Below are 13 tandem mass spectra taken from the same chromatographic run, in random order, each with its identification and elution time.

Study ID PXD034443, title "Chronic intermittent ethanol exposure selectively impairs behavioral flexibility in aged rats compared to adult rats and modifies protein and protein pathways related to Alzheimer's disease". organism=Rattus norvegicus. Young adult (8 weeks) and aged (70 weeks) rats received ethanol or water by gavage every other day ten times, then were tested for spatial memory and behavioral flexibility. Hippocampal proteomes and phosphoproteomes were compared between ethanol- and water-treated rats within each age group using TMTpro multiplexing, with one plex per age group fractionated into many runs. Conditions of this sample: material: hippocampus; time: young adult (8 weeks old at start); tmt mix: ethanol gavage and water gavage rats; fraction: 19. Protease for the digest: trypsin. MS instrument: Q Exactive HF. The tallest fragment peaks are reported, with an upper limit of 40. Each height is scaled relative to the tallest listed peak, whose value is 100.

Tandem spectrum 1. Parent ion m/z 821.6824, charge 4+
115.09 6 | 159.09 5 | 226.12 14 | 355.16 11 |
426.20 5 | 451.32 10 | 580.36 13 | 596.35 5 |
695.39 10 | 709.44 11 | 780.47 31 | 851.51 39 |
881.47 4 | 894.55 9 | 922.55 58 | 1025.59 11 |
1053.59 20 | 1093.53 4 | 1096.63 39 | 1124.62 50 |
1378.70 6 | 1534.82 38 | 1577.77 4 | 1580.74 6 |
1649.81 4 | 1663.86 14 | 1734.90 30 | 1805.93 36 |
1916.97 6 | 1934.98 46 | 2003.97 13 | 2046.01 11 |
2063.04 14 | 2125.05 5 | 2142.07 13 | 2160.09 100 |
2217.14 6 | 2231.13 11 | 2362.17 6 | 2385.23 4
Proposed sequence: VRPGSVLAAAMAPQEAAEPVRDVSWDEK(+304.21)
How sure: confident, 99%
Peak identities: y1 (451.32); y2 (580.36); y3 (695.39); y4 (881.47); y10 (1534.82); y11 (1663.86); y12 (1734.90); y13 (1805.93); y14 (1934.98); y15 (2063.04); y16 (2160.09); y17 (2231.13); y18 (2362.17); b6 (596.35); b7 (709.44); b8 (780.47); b9 (851.51); b10 (922.55); b11 (1053.59); b12 (1124.62); b22 (2217.14); y14-H2O (1916.97); y15-NH3 (2046.01); y16-H2O (2142.07); b24-H2O (2385.23); a10 (894.55); a11 (1025.59); a12 (1096.63); internal-PQ (226.12); internal-PQE (355.16); internal-APQE (426.20); W immonium (159.09)
Retention time: 67.9 min

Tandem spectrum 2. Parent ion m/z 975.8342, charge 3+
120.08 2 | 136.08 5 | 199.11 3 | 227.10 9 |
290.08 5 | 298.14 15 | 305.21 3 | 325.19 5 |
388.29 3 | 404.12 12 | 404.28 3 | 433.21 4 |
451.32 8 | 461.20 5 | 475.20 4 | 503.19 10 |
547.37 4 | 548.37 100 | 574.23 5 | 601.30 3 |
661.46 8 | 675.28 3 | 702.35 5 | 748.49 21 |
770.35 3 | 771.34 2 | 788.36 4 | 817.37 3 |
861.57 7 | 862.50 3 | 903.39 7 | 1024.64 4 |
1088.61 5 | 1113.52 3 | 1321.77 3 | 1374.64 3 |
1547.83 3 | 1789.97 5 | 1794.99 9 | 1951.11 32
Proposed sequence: C(+57.02)ENVATLDPINFETPEAYISLPK(+304.21)
How sure: confident, 99%
Peak identities: y1 (451.32); y2 (548.37); y3 (661.46); y4 (748.49); y5 (861.57); y6 (1024.64); y9 (1321.77); b2 (290.08); b3 (404.12); b4 (503.19); b5 (574.23); b6 (675.28); b7 (788.36); b8 (903.39); b10 (1113.52); b12 (1374.64); b7-H2O (770.35); b7-NH3 (771.34); a4 (475.20); internal-TP (199.11); internal-PE (227.10); internal-PEA (298.14); internal-PIN (325.19); internal-PEAY (461.20); internal-PINFE (601.30); internal-PINFET (702.35); F immonium (120.08); Y immonium (136.08); tag ion (305.21)
Retention time: 97.3 min

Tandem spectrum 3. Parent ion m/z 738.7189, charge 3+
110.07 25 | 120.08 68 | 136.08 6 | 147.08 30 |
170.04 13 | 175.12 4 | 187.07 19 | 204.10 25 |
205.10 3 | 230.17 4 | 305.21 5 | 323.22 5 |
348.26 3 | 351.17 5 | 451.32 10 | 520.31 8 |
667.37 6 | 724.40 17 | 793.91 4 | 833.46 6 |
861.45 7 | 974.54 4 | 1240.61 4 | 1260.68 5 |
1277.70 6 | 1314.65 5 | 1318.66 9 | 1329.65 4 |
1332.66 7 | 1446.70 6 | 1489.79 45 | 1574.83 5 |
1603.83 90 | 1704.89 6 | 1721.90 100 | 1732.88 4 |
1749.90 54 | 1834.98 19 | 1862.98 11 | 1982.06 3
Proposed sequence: (+304.21)-SGAFGHLFRPDNFIFGQ
How sure: confident, 99%
Peak identities: y1 (147.08); y2 (204.10); y3 (351.17); y10 (1240.61); b3 (520.31); b4 (667.37); b5 (724.40); b6 (861.45); b7 (974.54); b9 (1277.70); b11 (1489.79); b12 (1603.83); y2-NH3 (187.07); b9-NH3 (1260.68); b12-NH3²⁺ (793.91); b13-H2O (1732.88); a6 (833.46); internal-FG (205.10); H immonium (110.07); F immonium (120.08); tag ion (305.21)
Retention time: 86.1 min

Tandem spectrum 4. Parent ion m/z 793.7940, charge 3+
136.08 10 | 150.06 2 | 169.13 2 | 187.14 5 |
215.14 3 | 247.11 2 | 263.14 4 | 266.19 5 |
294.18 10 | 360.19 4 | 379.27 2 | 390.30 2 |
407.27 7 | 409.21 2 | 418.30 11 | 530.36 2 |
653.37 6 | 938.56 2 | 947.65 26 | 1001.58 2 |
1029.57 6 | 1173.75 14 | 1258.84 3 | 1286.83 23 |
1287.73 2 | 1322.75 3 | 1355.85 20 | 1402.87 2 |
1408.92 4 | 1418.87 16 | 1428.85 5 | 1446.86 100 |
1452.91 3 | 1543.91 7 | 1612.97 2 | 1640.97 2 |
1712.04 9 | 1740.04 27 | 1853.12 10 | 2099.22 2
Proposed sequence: (+304.21)-LPK(+304.21)PELC(+57.02)PPVLYTLM
How sure: confident, 99%
Peak identities: y1 (150.06); y2 (263.14); b1 (418.30); b3 (947.65); b5 (1173.75); b6 (1286.83); b7 (1446.86); b8 (1543.91); b9 (1640.97); b10 (1740.04); b11 (1853.12); b7-H2O (1428.85); b13-H2O (2099.22); a1 (390.30); a6 (1258.84); a7 (1418.87); a9 (1612.97); a10 (1712.04); internal-TL-CO (187.14); internal-TL (215.14); internal-PPV (294.18); internal-PPVL (407.27); internal-PK(+304.21) (530.36); internal-PK(+304.21)PELC(+57.02) (1029.57); Y immonium (136.08)
Retention time: 100.4 min

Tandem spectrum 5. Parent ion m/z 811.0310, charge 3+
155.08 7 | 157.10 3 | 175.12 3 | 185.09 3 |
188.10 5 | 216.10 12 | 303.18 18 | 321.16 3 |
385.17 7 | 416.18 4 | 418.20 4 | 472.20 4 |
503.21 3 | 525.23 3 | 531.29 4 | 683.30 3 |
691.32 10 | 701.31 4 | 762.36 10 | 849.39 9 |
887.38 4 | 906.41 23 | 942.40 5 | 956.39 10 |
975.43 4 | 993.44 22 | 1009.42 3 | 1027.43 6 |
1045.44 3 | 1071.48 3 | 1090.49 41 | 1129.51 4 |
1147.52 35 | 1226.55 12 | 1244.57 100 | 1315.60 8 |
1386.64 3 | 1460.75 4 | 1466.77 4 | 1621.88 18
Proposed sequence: NTAESPTGESAAAPGPSGSAC(+57.02)LDAGR
How sure: confident, 99%
Peak identities: y1 (175.12); y3 (303.18); y4 (418.20); y5 (531.29); y6 (691.32); y7 (762.36); y8 (849.39); y9 (906.41); y10 (993.44); y11 (1090.49); y12 (1147.52); y13 (1244.57); y14 (1315.60); y15 (1386.64); b2 (216.10); b4 (416.18); b5 (503.21); b7 (701.31); b9 (887.38); b11 (1045.44); y10-H2O (975.43); y12-H2O (1129.51); y13-H2O (1226.55); b7-H2O (683.30); b10-H2O (956.39); b11-H2O (1027.43); a2 (188.10); internal-PG (155.08); internal-SP-CO (157.10); internal-SP (185.09); internal-AESP (385.17); internal-PTGES (472.20)
Retention time: 35.9 min

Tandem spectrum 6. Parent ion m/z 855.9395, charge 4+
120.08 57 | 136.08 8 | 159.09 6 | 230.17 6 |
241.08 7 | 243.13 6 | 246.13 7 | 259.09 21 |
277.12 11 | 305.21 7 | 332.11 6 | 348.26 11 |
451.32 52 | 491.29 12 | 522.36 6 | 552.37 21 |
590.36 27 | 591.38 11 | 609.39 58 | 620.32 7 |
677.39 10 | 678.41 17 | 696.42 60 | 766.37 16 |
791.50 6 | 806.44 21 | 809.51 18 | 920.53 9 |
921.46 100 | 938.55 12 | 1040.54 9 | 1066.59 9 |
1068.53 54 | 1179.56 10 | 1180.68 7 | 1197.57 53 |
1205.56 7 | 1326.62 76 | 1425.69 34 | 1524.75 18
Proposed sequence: (+304.21)-WVSEDFEEVVC(+57.02)IGSVAELEELSGTK(+304.21)
How sure: confident, 99%
Peak identities: y1 (451.32); y2 (552.37); y3 (609.39); y4 (696.42); y5 (809.51); y6 (938.55); y8 (1180.68); b1 (491.29); b2 (590.36); b3 (677.39); b4 (806.44); b5 (921.46); b6 (1068.53); b7 (1197.57); b8 (1326.62); b9 (1425.69); b10 (1524.75); y3-H2O (591.38); y4-H2O (678.41); y5-H2O (791.50); y6-H2O (920.53); b7-H2O (1179.56); a6 (1040.54); internal-EE-H2O (241.08); internal-EL (243.13); internal-EE (259.09); internal-FE (277.12); internal-SED (332.11); F immonium (120.08); W immonium (159.09); tag ion (305.21)
Retention time: 105.8 min

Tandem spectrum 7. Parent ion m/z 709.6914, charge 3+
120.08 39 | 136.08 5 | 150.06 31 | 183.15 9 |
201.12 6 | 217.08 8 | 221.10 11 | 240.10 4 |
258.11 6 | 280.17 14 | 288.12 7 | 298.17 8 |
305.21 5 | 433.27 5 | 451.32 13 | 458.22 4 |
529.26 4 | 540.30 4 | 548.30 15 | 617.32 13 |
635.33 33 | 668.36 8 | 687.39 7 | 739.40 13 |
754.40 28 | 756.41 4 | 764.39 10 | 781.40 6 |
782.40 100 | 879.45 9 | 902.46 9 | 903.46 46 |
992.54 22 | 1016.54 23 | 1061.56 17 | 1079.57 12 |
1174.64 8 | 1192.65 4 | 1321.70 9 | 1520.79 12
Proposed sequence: (+304.21)-QDSFPISLEQAVTDAAM
How sure: confident, 99%
Peak identities: y1 (150.06); y2 (221.10); b1 (433.27); b2 (548.30); b3 (635.33); b4 (782.40); b5 (879.45); b6 (992.54); b7 (1079.57); b8 (1192.65); b9 (1321.70); b11 (1520.79); b3-H2O (617.32); b4-H2O (764.39); b7-H2O (1061.56); b8-H2O (1174.64); a4 (754.40); internal-IS (201.12); internal-TD (217.08); internal-EQ-H2O (240.10); internal-EQ (258.11); internal-PIS-H2O (280.17); internal-TDA (288.12); internal-PIS (298.17); internal-SLEQ (458.22); internal-PISLEQ (668.36); F immonium (120.08); tag ion (305.21)
Retention time: 104.8 min

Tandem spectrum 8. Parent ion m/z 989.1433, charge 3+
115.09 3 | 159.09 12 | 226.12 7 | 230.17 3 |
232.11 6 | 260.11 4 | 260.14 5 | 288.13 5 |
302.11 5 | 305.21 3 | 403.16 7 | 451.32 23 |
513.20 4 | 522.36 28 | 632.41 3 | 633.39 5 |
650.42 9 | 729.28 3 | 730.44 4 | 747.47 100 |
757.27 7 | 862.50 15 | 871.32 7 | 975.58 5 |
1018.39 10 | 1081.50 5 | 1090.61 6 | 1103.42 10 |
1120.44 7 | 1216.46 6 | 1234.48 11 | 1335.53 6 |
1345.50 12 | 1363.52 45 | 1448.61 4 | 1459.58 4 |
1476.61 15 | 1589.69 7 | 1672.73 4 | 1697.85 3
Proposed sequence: C(+57.02)VNDMHNFTNEILTWDLDPQAK(+304.21)
How sure: confident, 99%
Peak identities: y1 (451.32); y2 (522.36); y3 (650.42); y4 (747.47); y5 (862.50); y6 (975.58); y7 (1090.61); b2 (260.11); b6 (757.27); b7 (871.32); b8 (1018.39); y3-H2O (632.41); y3-NH3 (633.39); y4-NH3 (730.44); b10-NH3 (1216.46); b11-NH3 (1345.50); a2 (232.11); a6 (729.28); internal-PQ (226.12); internal-TW-CO (260.14); internal-TW (288.13); internal-WD (302.11); internal-TWD (403.16); W immonium (159.09); tag ion (305.21)
Retention time: 88.2 min

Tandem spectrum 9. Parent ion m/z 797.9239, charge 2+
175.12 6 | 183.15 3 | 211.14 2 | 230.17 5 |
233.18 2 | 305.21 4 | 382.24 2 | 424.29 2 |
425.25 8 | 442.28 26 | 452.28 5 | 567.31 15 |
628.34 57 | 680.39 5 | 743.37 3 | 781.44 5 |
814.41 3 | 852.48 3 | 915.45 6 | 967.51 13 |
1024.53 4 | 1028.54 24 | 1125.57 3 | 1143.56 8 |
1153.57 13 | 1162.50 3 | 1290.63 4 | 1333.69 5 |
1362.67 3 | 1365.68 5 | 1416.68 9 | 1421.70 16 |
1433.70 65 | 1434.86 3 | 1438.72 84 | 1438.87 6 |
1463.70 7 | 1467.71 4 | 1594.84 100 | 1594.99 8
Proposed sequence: (+304.21)-FDITADGEPLGR
How sure: confident, 99%
Peak identities: y1 (175.12); y4 (442.28); y6 (628.34); y7 (743.37); y8 (814.41); y9 (915.45); y10 (1028.54); y11 (1143.56); b1 (452.28); b2 (567.31); b3 (680.39); b4 (781.44); b5 (852.48); b6 (967.51); b7 (1024.53); b8 (1153.57); y4-NH3 (425.25); a1 (424.29); a8 (1125.57); p (1594.84); tag ion (305.21)
Retention time: 70.6 min

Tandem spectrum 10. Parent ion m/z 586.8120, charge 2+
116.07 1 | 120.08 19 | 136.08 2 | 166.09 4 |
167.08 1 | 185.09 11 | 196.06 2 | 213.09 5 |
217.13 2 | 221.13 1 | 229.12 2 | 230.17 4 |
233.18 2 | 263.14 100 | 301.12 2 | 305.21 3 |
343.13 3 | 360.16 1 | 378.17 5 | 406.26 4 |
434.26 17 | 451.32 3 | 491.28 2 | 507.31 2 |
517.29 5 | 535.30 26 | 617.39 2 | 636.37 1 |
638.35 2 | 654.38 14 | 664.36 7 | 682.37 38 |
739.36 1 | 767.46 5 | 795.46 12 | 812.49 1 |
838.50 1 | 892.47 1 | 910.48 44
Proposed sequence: (+304.21)-ETFLDPF
How sure: confident, 99%
Peak identities: y1 (166.09); y2 (263.14); y3 (378.17); y6 (739.36); b1 (434.26); b2 (535.30); b3 (682.37); b4 (795.46); b5 (910.48); y3-H2O (360.16); b2-H2O (517.29); b3-H2O (664.36); b5-H2O (892.47); a1 (406.26); a2 (507.31); a3 (654.38); a4 (767.46); internal-DP-CO (185.09); internal-DP (213.09); internal-LD (229.12); F immonium (120.08); tag ion (305.21)
Retention time: 99.2 min

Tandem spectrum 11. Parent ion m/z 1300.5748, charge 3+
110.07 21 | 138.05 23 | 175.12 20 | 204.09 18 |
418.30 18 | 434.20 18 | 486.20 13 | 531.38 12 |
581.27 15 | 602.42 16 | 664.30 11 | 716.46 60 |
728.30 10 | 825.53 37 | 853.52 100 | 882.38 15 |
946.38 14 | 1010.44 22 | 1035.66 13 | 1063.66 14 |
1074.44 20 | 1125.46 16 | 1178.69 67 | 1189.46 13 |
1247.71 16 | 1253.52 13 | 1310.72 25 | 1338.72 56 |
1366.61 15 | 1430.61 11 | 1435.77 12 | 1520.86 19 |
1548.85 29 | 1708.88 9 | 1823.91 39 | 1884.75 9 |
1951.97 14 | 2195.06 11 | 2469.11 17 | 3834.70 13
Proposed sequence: (+304.21)-LLANHPLDC(+57.02)PIC(+57.02)DQGGEC(+57.02)DLQDQSMM(+15.99)FGSDR
How sure: fairly confident, 95%
Peak identities: y1 (175.12); y4 (434.20); y5 (581.27); y6 (728.30); y8 (946.38); y9 (1074.44); y10 (1189.46); y12 (1430.61); b1 (418.30); b2 (531.38); b3 (602.42); b4 (716.46); b5 (853.52); b7 (1063.66); b8 (1178.69); b9 (1338.72); b10 (1435.77); b11 (1548.85); b12 (1708.88); b13 (1823.91); b14 (1951.97); b17 (2195.06); y6-CH4SO (664.30); y8-CH4SO (882.38); y9-CH4SO (1010.44); y10-CH4SO (1125.46); y11-CH4SO (1253.52); y12-CH4SO (1366.61); y17-CH4SO (1884.75); a5 (825.53); a7 (1035.66); a9 (1310.72); a11 (1520.86); internal-PLDC(+57.02) (486.20); H immonium (110.07)
Retention time: 74.3 min

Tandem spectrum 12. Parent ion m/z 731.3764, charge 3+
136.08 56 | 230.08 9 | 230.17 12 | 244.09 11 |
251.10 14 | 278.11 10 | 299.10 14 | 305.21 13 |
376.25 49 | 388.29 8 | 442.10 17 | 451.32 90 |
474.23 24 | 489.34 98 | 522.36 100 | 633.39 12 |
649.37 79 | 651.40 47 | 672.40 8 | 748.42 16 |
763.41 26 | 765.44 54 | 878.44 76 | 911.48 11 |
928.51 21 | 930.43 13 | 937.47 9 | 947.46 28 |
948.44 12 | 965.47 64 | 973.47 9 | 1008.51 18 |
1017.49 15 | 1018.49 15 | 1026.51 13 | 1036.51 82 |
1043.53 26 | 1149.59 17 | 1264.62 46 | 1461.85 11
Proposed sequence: (+304.21)-ALC(+57.02)NDSALDYNEAK(+304.21)
How sure: confident, 99%
Peak identities: y1 (451.32); y2 (522.36); y3 (651.40); y4 (765.44); y5 (928.51); y6 (1043.53); b1 (376.25); b2 (489.34); b3 (649.37); b4 (763.41); b5 (878.44); b6 (965.47); b7 (1036.51); b8 (1149.59); b9 (1264.62); y3-H2O (633.39); y4-NH3 (748.42); y5-NH3 (911.48); y6-NH3 (1026.51); b6-H2O (947.46); b6-NH3 (948.44); b7-H2O (1018.49); a6 (937.47); a7 (1008.51); internal-ND (230.08); internal-NE (244.09); internal-YN (278.11); Y immonium (136.08); tag ion (305.21)
Retention time: 58.2 min

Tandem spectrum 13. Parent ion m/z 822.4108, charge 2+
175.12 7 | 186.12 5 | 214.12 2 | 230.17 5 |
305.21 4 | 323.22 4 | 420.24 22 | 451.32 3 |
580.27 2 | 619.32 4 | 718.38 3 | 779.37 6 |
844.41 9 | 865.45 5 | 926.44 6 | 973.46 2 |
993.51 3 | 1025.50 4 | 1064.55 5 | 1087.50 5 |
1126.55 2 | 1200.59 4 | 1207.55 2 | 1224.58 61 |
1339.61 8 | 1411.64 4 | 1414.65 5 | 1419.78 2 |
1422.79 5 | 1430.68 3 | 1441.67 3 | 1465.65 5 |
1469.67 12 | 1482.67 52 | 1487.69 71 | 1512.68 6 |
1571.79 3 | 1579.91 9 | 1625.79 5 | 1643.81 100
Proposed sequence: (+304.21)-N(+0.98)C(+57.02)AQFVTGSQAR
How sure: confident, 99%
Peak identities: y1 (175.12); y6 (619.32); y7 (718.38); y8 (865.45); y9 (993.51); y10 (1064.55); y11 (1224.58); b1 (420.24); b2 (580.27); b4 (779.37); b5 (926.44); b6 (1025.50); b7 (1126.55); y11-NH3 (1207.55); p (1643.81); tag ion (305.21)
Retention time: 40.6 min